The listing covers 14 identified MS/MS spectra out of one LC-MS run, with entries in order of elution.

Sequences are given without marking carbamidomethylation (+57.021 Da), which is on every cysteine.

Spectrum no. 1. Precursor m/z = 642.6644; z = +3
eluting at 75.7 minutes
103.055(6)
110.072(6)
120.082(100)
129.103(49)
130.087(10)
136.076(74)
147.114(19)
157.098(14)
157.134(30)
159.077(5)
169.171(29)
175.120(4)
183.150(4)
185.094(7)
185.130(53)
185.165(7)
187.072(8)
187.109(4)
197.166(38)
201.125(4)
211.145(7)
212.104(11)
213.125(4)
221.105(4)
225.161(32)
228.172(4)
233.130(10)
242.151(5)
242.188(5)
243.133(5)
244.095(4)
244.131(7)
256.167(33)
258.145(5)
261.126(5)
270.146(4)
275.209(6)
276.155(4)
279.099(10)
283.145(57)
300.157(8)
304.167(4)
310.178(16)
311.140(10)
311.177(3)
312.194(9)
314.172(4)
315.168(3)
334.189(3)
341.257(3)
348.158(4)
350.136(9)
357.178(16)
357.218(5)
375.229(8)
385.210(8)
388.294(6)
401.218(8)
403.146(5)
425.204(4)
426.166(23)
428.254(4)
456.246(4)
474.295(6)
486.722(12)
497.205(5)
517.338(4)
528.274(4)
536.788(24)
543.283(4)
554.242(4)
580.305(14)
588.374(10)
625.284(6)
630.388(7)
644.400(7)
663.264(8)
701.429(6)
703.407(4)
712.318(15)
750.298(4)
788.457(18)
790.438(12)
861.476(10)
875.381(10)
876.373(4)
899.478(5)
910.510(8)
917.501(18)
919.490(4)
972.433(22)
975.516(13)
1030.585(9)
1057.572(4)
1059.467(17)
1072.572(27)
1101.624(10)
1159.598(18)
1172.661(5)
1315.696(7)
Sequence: FYDALGVSPNASDAELKK with an M+1 precursor
Estimated probability: 0.99
Identified fragments:
120.082: Imm-F
129.103: y1-H2O
130.087: y1-NH3
136.076: Imm-Y
147.114: y1
242.151: int. ALG
244.131: int. GVS
275.209: y2
283.145: a2
300.157: int. DAL
311.140: b2
314.172: int. AEL
350.136: int. YDA
357.178: int. DALG
357.218: int. LGVS
388.294: y3
403.146: int. SDAE
426.166: b3
497.205: b4
517.338: y4
528.274: y10-NH3^2
536.788: y10^2
580.305: y11^2
588.374: y5
703.407: y6
790.438: y7
861.476: y8
975.516: y9
1072.572: y10
1159.598: y11
1315.696: y13

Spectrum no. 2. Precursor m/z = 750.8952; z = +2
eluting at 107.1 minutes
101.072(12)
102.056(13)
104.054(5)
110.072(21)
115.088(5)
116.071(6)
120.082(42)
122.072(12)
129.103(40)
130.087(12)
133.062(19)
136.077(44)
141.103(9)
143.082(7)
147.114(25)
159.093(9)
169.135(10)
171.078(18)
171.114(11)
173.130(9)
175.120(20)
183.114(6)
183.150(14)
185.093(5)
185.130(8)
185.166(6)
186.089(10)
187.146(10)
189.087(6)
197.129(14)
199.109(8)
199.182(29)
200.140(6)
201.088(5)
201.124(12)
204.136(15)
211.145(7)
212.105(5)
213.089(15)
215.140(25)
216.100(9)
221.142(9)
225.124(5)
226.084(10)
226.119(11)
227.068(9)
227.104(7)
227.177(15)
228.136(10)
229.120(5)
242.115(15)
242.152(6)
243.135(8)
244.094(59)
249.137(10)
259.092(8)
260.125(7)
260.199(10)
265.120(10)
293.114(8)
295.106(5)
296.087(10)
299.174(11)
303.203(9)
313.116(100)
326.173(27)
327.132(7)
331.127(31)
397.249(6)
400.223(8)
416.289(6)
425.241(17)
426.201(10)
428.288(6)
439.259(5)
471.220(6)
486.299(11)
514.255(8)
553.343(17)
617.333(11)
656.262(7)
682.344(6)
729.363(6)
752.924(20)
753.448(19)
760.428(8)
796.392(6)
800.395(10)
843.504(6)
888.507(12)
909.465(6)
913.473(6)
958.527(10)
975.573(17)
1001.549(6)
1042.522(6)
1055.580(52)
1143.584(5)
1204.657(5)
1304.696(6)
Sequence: DQSIPDIINENIK with an M+2 precursor
Estimated probability: 0.99
Identified fragments:
101.072: Imm-Q
102.056: Imm-E
129.103: y1-H2O
130.087: y1-NH3
147.114: y1
216.100: a2
226.084: b2-H2O
227.068: b2-NH3
244.094: b2
260.199: y2
313.116: b3-H2O
326.173: int. IPD
331.127: b3
426.201: b4-H2O
439.259: int. IPDI
471.220: int. INEN
617.333: y5
682.344: int. PDIINE
843.504: y7
958.527: y8
1055.580: y9

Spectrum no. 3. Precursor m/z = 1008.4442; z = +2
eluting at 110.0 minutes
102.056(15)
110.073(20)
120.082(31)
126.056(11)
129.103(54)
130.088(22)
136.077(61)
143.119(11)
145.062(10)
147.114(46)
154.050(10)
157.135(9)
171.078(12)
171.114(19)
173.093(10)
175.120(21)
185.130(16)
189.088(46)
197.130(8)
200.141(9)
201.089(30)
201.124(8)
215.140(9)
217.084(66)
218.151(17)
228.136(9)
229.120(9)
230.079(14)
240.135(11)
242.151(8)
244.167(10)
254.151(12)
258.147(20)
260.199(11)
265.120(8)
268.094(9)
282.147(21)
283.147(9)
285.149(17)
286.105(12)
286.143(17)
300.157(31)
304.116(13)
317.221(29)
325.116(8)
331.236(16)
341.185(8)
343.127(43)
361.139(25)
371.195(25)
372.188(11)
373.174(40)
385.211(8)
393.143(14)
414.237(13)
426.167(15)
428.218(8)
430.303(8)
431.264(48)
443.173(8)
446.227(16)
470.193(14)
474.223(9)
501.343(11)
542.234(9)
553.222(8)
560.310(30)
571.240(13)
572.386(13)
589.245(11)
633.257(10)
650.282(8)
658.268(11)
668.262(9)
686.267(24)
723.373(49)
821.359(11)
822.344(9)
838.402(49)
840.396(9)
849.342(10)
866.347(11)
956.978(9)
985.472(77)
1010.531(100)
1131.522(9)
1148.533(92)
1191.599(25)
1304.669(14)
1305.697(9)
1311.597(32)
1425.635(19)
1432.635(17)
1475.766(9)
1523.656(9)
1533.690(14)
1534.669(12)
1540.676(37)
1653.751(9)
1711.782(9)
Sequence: SESGLDNYYFDYENGLK with an M+2 precursor
Estimated probability: 0.99
Identified fragments:
102.056: Imm-E
120.082: Imm-F
129.103: y1-H2O
130.088: y1-NH3
136.077: Imm-Y
143.119: int. GL-CO
145.062: int. SG
147.114: y1
171.114: int. GL
189.088: a2
201.124: int. LD-CO
217.084: b2
229.120: int. LD
230.079: int. DN
240.135: int. SGL-H2O
258.147: int. SGL
260.199: y2
286.105: b3-H2O
286.143: int. GLD
304.116: b3
317.221: y3
343.127: b4-H2O
361.139: b4
373.174: int. SGLD
393.143: int. DNY
414.237: y4-NH3
426.167: int. YFD
431.264: y4
446.227: a5
474.223: b5
560.310: y5
571.240: b6-H2O
589.245: b6
686.267: b7-NH3
723.373: y6
838.402: y7
985.472: y8
1148.533: y9
1311.597: y10
1425.635: y11
1523.656: y12-NH3
1540.676: y12
1653.751: y13

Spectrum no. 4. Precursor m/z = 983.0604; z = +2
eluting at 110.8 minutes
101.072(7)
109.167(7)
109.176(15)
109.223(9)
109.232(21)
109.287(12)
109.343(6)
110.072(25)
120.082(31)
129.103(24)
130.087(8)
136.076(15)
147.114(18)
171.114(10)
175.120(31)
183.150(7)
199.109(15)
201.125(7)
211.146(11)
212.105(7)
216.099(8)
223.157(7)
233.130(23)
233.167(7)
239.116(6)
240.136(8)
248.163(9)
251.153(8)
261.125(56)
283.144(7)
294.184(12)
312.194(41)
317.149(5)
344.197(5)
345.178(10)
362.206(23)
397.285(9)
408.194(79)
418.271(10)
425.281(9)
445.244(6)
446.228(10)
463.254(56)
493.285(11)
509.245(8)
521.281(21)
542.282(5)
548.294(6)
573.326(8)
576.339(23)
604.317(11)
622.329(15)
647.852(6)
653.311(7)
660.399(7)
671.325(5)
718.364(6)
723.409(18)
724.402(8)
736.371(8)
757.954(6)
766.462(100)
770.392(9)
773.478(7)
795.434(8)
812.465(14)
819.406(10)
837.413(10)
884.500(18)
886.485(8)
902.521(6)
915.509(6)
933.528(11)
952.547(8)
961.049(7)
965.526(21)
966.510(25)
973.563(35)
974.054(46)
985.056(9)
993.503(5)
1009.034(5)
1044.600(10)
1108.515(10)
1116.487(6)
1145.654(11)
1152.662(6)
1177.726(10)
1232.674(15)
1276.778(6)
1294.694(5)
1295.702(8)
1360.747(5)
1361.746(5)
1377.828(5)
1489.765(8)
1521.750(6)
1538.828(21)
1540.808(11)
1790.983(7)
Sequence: LGFDHTVILRPGALLGER with an M+1 precursor
Estimated probability: 0.85
Lower-ranked matches: other (confidence 0.15)
Identified fragments:
110.072: Imm-H
120.082: Imm-F
171.114: b2
175.120: y1
653.311: b6-H2O
671.325: b6
757.954: y14-NH3^2
766.462: y14^2
770.392: b7
795.434: y8-NH3
812.465: y8
973.563: precursor-H2O^2
974.054: precursor-NH3^2
1152.662: b10
1177.726: y11-NH3
1232.674: b11-NH3
1276.778: y12-NH3
1360.747: b13-NH3
1361.746: b13-NH3 iso1
1377.828: y13-NH3

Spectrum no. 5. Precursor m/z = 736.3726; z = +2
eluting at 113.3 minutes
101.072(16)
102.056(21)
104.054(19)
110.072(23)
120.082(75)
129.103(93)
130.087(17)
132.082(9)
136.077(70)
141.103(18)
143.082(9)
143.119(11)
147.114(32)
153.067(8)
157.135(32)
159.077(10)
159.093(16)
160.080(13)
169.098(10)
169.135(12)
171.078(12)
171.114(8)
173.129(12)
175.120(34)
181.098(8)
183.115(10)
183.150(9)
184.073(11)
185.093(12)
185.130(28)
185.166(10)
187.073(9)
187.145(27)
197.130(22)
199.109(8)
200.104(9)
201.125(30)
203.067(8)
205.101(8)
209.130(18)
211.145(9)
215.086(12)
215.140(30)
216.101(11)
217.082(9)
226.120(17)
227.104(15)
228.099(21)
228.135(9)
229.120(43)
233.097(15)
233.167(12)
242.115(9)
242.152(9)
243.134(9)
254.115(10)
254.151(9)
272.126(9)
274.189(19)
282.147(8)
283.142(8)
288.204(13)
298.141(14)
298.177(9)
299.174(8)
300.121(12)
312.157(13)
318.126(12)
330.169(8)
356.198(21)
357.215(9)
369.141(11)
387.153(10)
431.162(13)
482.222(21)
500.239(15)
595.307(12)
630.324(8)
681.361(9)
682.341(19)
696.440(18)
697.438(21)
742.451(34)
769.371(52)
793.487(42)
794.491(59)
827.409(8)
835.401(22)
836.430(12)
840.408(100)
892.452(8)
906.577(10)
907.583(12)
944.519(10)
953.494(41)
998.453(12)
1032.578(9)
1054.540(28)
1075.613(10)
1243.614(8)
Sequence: LDSTTIASSLFCR with an M+1 precursor
Estimated probability: 0.99
Identified fragments:
120.082: Imm-F
175.120: y1
201.125: a2
229.120: b2
298.141: b3-H2O
318.126: y2-NH3
482.222: y3
500.239: b5-H2O
595.307: y4
682.341: y5
769.371: y6
840.408: y7
953.494: y8
1054.540: y9

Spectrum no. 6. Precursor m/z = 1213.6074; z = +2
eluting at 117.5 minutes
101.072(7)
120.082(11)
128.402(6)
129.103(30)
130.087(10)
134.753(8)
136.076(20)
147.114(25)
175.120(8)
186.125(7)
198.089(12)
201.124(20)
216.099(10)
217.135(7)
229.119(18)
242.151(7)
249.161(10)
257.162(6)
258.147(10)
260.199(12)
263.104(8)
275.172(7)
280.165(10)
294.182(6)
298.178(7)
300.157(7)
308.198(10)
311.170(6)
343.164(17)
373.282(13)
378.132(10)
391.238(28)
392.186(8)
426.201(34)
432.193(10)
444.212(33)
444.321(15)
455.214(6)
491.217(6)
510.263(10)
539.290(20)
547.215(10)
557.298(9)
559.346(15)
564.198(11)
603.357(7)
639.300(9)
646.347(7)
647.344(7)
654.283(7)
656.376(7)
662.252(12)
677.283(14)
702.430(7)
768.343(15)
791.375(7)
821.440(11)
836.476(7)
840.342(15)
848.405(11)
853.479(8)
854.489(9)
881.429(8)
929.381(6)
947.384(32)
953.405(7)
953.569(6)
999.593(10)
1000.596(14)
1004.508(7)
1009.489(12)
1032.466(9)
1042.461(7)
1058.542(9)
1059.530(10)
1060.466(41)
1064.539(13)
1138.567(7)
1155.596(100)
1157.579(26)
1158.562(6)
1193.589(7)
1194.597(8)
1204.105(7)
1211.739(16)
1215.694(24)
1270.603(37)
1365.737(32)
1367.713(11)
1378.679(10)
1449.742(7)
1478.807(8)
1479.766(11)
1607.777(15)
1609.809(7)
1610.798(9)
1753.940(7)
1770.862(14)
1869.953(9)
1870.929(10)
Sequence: KMGDDDLGDIPIPPISDEELQK with an M+1 precursor
Estimated probability: 0.99
Identified fragments:
101.072: Imm-Q
129.103: y1-H2O
130.087: y1-NH3
147.114: y1
257.162: y2-H2O
258.147: y2-NH3
275.172: y2
280.165: int. PIS-H2O
298.178: int. PIS
308.198: int. PIP
432.193: b4
547.215: b5
639.300: int. PPISDE
646.347: y5
662.252: b6
848.405: y7
881.429: b17-H2O^2
929.381: b9-H2O
947.384: b9
1032.466: a10
1042.461: b10-H2O
1058.542: y9
1060.466: b10
1138.567: y10-NH3
1155.596: y10
1204.105: precursor-H2O^2
1270.603: b12
1365.737: y12
1478.807: y13

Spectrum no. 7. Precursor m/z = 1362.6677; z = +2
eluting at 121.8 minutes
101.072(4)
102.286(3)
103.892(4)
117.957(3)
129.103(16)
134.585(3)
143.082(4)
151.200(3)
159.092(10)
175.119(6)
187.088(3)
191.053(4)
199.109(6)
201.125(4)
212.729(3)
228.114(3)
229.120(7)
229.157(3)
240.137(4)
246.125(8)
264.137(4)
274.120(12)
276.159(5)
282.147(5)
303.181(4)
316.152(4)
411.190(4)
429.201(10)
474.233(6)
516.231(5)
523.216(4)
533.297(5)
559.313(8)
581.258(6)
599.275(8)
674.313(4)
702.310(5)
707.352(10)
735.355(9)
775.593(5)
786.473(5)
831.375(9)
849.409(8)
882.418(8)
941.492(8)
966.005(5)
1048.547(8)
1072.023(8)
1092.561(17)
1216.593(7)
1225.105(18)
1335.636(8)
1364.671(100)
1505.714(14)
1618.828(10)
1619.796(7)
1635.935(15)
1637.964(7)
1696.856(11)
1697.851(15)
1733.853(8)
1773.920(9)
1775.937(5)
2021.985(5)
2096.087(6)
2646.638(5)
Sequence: SWPTTESTVDLGLNEPIFSDEKEK with an M+2 precursor
Estimated probability: 0.90
Identified fragments:
129.103: y1-H2O
159.092: Imm-W
246.125: a2
274.120: b2
276.159: y2
316.152: int. TVD
429.201: int. PTTE
516.231: int. PTTES
533.297: y4
674.313: a6
702.310: b6
735.355: y6
882.418: y7
1092.561: y9
1216.593: y22-NH3^2
1225.105: y22^2
1335.636: y11
1618.828: y14
1733.853: y15

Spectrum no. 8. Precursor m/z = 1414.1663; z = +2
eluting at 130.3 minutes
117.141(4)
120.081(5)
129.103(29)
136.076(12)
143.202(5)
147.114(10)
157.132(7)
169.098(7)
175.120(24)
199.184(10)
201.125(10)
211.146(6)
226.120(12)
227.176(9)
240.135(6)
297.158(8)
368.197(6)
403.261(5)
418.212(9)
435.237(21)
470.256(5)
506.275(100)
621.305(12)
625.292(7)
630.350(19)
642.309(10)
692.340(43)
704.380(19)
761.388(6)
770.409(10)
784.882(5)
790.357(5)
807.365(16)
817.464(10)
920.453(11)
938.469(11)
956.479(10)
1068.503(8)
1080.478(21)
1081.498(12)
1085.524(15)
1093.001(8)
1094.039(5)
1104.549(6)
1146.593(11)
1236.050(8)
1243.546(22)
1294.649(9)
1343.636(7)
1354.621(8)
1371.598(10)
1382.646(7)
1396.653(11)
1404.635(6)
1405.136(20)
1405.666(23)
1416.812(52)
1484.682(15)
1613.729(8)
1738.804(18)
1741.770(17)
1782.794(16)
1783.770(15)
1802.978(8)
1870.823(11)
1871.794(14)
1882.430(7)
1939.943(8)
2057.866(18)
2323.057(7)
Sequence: LLENGDKWEQELQYCIDADAPYR with an M+1 precursor
Estimated probability: 0.99
Identified fragments:
136.076: Imm-Y
169.098: int. AP
175.120: y1
199.184: a2
227.176: b2
418.212: y3-NH3
435.237: y3
470.256: b4
506.275: y4
621.305: y5
625.292: b6-NH3
642.309: b6
692.340: y6
770.409: b7
807.365: y7
920.453: y8
938.469: b8-H2O
956.479: b8
1068.503: b9-NH3
1080.478: y9
1085.524: b9
1093.001: y17^2
1236.050: y20^2
1243.546: y10
1371.598: y11
1404.635: precursor-H2O^2
1405.136: precursor-NH3^2
1484.682: y12
1613.729: y13
1741.770: y14
1870.823: y15

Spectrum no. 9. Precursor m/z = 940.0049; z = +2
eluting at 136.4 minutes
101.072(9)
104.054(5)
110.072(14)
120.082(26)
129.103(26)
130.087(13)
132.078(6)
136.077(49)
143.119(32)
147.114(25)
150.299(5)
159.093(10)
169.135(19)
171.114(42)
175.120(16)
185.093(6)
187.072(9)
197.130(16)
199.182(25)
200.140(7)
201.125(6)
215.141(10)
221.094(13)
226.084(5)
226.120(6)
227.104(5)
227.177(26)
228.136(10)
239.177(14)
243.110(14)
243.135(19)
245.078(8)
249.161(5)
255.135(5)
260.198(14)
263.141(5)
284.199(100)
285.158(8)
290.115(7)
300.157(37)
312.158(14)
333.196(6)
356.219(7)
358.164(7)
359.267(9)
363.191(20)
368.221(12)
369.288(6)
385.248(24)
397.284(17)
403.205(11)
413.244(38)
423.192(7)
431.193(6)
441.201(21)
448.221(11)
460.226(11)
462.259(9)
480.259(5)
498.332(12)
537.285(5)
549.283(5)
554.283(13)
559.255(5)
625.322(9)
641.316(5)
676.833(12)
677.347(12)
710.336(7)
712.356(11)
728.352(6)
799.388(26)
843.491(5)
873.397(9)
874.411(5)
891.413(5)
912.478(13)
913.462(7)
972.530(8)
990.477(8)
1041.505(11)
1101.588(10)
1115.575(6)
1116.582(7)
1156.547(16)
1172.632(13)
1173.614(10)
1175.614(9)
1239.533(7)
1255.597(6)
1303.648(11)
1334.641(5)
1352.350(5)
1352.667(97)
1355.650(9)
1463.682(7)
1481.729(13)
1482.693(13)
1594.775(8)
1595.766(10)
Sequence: GIILEPVDEISSYVSEK with an M+1 precursor
Estimated probability: 0.90
Identified fragments:
129.103: y1-H2O
130.087: y1-NH3
136.077: Imm-Y
143.119: a2
147.114: y1
169.135: int. PV-CO
171.114: b2
197.130: int. PV
199.182: int. II-CO
201.125: int. IS
215.141: int. LE-CO
227.104: int. EP
227.177: int. II
243.135: int. LE
245.078: int. DE
263.141: int. YV
284.199: b3
312.158: int. PVD
356.219: int. ILE
358.164: int. DEI
363.191: y3
369.288: a4
397.284: b4
441.201: int. EPVD
448.221: y8-NH3^2
462.259: y4
554.283: int. PVDEI
625.322: y5
641.316: int. PVDEIS
676.833: y12^2
712.356: y6
799.388: y7
912.478: y8
1041.505: y9
1156.547: y10
1255.597: y11
1334.641: y12-H2O
1352.667: y12
1463.682: y13-H2O
1481.729: y13
1594.775: y14
1595.766: y14 iso1

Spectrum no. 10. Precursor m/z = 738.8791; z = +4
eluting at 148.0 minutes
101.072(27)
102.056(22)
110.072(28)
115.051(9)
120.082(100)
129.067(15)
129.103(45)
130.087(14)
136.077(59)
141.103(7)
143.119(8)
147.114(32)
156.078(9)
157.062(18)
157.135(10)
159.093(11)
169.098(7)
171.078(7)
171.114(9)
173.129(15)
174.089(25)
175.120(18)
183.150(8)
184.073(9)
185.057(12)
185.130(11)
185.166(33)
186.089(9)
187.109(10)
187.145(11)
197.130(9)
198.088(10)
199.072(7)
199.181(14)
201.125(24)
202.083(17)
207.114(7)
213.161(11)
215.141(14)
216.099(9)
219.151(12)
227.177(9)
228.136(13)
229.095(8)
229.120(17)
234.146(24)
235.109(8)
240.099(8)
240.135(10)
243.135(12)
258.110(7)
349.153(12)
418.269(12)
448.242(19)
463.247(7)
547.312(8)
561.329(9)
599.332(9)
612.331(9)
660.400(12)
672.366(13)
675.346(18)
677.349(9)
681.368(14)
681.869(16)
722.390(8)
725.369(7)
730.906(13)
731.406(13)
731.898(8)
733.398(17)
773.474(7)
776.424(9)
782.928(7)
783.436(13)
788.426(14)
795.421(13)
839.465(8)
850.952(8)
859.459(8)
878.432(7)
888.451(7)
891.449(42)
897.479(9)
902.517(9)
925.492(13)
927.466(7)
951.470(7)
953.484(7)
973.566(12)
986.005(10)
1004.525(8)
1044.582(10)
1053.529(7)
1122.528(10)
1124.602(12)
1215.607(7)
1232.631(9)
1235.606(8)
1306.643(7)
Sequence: NSFSTTLHYALANVSLNNIDNTIDVSK with an M+1 precursor
Estimated probability: 0.95
Identified fragments:
110.072: Imm-H
120.082: Imm-F
129.103: y1-H2O
130.087: y1-NH3
136.077: Imm-Y
147.114: y1
174.089: a2
184.073: b2-H2O
185.057: b2-NH3
202.083: b2
234.146: y2
349.153: b3
448.242: y4
561.329: y5
776.424: y7
891.449: y8
1004.525: y9
1122.528: b10
1232.631: y11
1235.606: b11
1306.643: b12

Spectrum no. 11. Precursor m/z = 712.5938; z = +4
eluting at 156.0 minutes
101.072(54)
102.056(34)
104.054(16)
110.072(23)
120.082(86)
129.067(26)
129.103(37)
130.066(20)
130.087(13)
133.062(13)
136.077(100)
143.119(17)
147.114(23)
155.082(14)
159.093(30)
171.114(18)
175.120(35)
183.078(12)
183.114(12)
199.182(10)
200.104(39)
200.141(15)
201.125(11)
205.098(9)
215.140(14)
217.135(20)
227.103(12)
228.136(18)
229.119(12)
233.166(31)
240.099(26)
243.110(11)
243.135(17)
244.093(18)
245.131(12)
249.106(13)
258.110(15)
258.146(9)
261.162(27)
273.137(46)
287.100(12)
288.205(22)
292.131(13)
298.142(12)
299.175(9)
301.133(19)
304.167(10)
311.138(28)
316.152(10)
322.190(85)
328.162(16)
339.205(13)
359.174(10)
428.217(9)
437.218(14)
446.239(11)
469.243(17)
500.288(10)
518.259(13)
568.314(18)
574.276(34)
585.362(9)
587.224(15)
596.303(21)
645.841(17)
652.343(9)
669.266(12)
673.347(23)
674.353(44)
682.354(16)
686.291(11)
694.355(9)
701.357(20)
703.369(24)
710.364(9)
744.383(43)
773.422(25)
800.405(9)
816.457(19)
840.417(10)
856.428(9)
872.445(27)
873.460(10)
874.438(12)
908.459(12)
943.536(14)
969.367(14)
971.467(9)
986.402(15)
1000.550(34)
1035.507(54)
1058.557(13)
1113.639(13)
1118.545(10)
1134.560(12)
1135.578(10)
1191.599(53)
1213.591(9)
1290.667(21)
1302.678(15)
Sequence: NWGNDVDQGLEQAQVGVYQAVHDFR with an M+2 precursor
Estimated probability: 0.85
Lower-ranked matches: NWGNDVDQGLEQAQ[Deamidated]VGVYQAVHDFR with an M+1 precursor (confidence 0.10)
Identified fragments, taking the likeliest candidate:
101.072: Imm-Q
102.056: Imm-E
110.072: Imm-H
120.082: Imm-F
136.077: Imm-Y
143.119: int. GL-CO
159.093: Imm-W
171.114: int. GL
175.120: y1
200.104: int. QA
200.141: int. QV-CO
215.140: int. LE-CO
228.136: int. QV
240.099: int. EQ-H2O
243.135: int. LE
244.093: int. DQ
258.110: int. EQ
273.137: a2
287.100: int. GND
292.131: int. YQ
299.175: int. QGL
301.133: b2
322.190: y2
328.162: int. QAQ
428.217: y7-NH3^2
437.218: y3
518.259: y8^2
574.276: y4
587.224: b5
596.303: y10^2
645.841: y11^2
669.266: b6-NH3
673.347: y5
674.353: y5 iso1
682.354: y18^3
686.291: b6
701.357: y12-NH3^2
744.383: y6
800.405: y14-H2O^2
872.445: y7
986.402: b9
1035.507: y8
1191.599: y10
1290.667: y11

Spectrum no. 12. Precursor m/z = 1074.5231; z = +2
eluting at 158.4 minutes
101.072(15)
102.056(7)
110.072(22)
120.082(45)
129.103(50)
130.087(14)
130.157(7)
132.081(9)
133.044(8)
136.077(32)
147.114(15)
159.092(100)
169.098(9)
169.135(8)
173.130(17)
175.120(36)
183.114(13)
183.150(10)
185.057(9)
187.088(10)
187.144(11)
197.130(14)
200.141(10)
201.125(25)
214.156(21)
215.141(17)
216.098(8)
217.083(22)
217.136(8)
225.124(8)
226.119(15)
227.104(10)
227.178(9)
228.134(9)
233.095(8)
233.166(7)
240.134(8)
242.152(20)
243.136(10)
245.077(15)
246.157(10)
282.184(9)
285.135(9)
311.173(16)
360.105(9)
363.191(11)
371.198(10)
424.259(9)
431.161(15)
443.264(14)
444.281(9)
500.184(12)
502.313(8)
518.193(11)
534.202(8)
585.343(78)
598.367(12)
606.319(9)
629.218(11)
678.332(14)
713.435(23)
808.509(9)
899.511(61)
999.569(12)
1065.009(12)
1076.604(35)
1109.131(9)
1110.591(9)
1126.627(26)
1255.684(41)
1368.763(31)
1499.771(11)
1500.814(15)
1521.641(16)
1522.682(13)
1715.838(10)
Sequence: DEWSEMLEQVWKPEIAR with an M+2 precursor
Estimated probability: 0.99
Identified fragments:
101.072: Imm-Q
102.056: Imm-E
159.092: Imm-W
175.120: y1
217.083: a2
245.077: b2
246.157: y2
431.161: b3
500.184: b4-H2O
518.193: b4
534.202: int. WSEM
585.343: y5
629.218: b5-H2O
713.435: y6
899.511: y7
1065.009: precursor-NH3^2
1126.627: y9
1255.684: y10
1368.763: y11

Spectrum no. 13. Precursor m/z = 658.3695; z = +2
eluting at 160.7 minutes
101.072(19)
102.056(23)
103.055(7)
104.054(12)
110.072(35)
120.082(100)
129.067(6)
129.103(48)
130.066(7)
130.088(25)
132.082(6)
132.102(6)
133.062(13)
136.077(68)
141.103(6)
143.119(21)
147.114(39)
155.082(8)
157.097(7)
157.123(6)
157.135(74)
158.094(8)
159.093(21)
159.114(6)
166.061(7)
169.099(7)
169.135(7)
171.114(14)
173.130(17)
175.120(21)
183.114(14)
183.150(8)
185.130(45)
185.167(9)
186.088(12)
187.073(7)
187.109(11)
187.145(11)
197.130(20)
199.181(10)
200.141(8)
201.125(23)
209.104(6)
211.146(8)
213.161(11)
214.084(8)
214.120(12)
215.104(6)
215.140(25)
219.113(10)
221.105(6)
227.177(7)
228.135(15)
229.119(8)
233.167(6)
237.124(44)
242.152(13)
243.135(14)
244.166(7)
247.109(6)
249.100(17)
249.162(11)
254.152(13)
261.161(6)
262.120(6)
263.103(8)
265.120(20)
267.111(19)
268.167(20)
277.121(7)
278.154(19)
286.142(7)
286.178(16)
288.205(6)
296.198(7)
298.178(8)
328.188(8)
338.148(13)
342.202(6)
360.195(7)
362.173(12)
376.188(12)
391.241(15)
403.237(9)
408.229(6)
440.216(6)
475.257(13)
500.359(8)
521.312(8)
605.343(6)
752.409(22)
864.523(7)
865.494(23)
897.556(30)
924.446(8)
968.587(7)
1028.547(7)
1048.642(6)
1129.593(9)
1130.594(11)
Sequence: ALTYLFDVLMK with an M+2 precursor
Estimated probability: 0.99
Identified fragments:
104.054: Imm-M
120.082: Imm-F
129.103: y1-H2O
130.088: y1-NH3
136.077: Imm-Y
147.114: y1
157.135: a2
185.130: b2
268.167: b3-H2O
278.154: y2
286.178: b3
328.188: int. DVL
362.173: int. FDV
376.188: int. LFD
391.241: y3
475.257: int. LFDV
605.343: y5
752.409: y6
865.494: y7
1028.547: y8
1129.593: y9
1130.594: y9 iso1

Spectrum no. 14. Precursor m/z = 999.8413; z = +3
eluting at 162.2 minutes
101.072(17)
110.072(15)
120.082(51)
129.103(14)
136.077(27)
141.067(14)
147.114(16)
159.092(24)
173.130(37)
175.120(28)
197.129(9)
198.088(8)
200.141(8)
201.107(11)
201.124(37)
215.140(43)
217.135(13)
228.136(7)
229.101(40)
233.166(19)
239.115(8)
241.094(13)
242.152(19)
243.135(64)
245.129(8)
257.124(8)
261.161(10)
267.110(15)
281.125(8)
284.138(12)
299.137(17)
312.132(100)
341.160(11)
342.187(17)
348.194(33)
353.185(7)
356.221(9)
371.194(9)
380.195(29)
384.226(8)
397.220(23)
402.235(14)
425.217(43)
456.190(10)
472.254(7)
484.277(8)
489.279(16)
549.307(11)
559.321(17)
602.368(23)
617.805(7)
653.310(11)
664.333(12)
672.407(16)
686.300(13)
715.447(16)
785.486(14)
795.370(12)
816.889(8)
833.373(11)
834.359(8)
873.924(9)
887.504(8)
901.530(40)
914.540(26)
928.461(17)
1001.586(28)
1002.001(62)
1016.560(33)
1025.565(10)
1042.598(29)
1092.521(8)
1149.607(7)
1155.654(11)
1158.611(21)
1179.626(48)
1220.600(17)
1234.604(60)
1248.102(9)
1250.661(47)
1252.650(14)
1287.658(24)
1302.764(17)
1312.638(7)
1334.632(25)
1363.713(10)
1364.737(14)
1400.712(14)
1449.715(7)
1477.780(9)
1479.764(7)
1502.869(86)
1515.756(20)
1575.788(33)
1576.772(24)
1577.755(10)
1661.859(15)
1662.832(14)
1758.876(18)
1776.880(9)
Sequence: LELQQQEDHVNPSNLAYDWLLNSLR with an M+2 precursor
Estimated probability: 0.98
Identified fragments:
101.072: Imm-Q
110.072: Imm-H
136.077: Imm-Y
159.092: Imm-W
175.120: y1
215.140: a2
243.135: b2
281.125: int. NPS-H2O
299.137: int. NPS
348.194: int. LAY
353.185: int. ELQ-H2O
356.221: b3
371.194: int. ELQ
472.254: y4-NH3
484.277: b4
489.279: y4
602.368: y5
715.447: y6
816.889: b14^2
901.530: y7
1016.560: y8
1179.626: y9
1220.600: b10
1248.102: y21-NH3^2
1250.661: y10
1334.632: b11
1477.780: y12
1661.859: y14
1758.876: y15-NH3

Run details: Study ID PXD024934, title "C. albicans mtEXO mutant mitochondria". The biological material was derived from Candida albicans. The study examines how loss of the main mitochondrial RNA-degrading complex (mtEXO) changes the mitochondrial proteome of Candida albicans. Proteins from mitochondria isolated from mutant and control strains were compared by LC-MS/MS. The proteins had been digested by trypsin. Acquisition details: instrument LTQ Orbitrap Elite, fragmentation HCD.